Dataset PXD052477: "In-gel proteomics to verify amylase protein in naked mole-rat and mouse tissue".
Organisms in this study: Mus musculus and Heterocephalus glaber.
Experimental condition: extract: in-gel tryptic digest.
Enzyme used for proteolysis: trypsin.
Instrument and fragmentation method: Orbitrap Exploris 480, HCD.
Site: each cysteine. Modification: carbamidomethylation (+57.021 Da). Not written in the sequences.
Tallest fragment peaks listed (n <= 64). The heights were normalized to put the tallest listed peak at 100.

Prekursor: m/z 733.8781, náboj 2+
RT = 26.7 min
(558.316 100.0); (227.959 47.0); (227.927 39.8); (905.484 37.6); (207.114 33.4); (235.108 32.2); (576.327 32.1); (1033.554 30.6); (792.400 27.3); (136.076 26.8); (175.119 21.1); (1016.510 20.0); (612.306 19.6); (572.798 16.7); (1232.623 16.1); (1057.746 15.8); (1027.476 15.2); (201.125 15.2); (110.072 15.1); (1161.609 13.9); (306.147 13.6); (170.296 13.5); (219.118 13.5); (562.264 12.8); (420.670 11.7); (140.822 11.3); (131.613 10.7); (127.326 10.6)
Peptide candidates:
  AYAQQLTDW[+15.9949]AKR, outside chance
Observed mass: 1465.742 Da
Ions assigned: 136.076 is imm Y, 175.119 is y1, 207.114 is a2, 235.108 is b2, 306.147 is b3, 558.316 is y4-H2O, 562.264 is b5, 572.798 is y9-NH3 2+, 576.327 is y4, 792.400 is y6, 905.484 is y7, 1016.510 is y8-NH3, 1033.554 is y8, 1161.609 is y9, 1232.623 is y10